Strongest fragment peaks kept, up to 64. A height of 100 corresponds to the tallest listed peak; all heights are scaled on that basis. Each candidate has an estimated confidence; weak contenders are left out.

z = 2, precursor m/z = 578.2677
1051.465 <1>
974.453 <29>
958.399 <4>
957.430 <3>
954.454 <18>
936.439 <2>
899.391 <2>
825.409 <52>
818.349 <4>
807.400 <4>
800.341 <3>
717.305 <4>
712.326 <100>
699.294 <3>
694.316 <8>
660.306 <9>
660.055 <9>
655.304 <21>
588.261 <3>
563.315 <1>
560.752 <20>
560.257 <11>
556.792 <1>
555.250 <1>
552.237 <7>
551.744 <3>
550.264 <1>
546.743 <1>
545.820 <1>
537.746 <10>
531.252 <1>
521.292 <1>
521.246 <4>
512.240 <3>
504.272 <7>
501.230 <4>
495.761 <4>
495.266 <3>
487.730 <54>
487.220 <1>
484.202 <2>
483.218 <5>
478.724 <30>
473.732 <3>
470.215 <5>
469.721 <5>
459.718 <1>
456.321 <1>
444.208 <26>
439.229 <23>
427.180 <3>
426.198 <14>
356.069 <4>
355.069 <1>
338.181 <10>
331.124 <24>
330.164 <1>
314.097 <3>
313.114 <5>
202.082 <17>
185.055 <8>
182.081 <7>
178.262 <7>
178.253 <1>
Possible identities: {"NSELGSETRY": "99%"}
Molecular formula: C47H74N14O20 | Calculated mass: 1154.5204 Da | Precursor mass error: +0.4 ppm | Share of listed intensity explained: 79% | Backbone bonds with an ion: 9 of 9 | From protein: YY1-associated protein 1 (YY1AP1, Q9H869)
Ions assigned:
m/z 182.081: y1+
m/z 185.055: b2-NH3+
m/z 202.082: b2+
m/z 313.114: b3-H2O+
m/z 314.097: b3-NH3+
m/z 330.164: SEL internal
m/z 331.124: b3+
m/z 338.181: y2+
m/z 426.198: b4-H2O+
m/z 427.180: b4-NH3+
m/z 439.229: y3+
m/z 444.208: b4+
m/z 478.724: b9-H2O++
m/z 483.218: b5-H2O+
m/z 484.202: b5-NH3+
m/z 487.730: b9++
m/z 501.230: b5+
m/z 512.240: y9-H2O++
m/z 521.246: y9++
m/z 550.264: y4-H2O+
m/z 588.261: b6+
m/z 655.304: y5+
m/z 694.316: y6-H2O+
m/z 699.294: b7-H2O+
m/z 712.326: y6+
m/z 717.305: b7+
m/z 800.341: b8-H2O+
m/z 807.400: y7-H2O+
m/z 818.349: b8+
m/z 825.409: y7+
m/z 936.439: y8-H2O+
m/z 954.454: y8+
m/z 957.430: b9-NH3+
m/z 974.453: b9+

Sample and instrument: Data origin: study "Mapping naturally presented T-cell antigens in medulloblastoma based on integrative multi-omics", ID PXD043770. Species sampled: Homo sapiens. Sample details: material: brain tumor tissue; clinical group: medulloblastoma; extract: HLA class I immunoprecipitation (W6/32). No protease digestion was performed before the peptides were measured. The peptide ions were fragmented by CID; the mass spectrometer was Orbitrap Fusion Lumos.